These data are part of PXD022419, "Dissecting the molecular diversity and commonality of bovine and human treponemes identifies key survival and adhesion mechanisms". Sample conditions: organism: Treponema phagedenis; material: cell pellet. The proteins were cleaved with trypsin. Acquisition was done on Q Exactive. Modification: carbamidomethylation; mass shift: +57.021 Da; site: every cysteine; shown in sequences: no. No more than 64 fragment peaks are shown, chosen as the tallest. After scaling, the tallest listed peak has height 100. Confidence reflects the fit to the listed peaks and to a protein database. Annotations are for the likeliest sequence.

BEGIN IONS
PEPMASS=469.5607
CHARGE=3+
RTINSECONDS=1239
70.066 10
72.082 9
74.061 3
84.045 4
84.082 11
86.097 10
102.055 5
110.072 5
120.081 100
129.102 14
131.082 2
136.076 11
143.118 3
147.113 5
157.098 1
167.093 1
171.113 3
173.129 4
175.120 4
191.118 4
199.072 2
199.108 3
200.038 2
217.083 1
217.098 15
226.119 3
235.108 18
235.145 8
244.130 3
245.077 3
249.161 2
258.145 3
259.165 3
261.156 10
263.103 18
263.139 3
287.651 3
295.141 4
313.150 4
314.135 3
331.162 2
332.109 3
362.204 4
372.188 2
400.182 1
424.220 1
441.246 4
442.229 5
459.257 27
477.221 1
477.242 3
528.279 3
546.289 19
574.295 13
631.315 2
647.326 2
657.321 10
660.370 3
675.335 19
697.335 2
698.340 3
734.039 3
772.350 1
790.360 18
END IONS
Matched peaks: 74.061 is y1^2, 84.045 is imm(E-H2O), 84.082 is imm(K-NH3), 86.097 is imm(L/I), 102.055 is imm(E), 129.102 is y1-H2O, 147.113 is y1, 258.145 is b2, 647.326 is y5
Putative peptide: KESEGASAEELEK
Estimated confidence: fairly high
Calculated mass: 1405.6573 Da | Precursor mass error: +2.1 ppm | Share of listed intensity explained: 12% | Neutral mass: 1405.660 Da
Likely interfering peptide: FDESPTNK, 2+, precursor 469.22. Ions: 261.156 is y2, 263.103 is b2, 362.204 is y3, 459.257 is y4, 546.289 is y5, 675.335 is y6, 790.360 is y7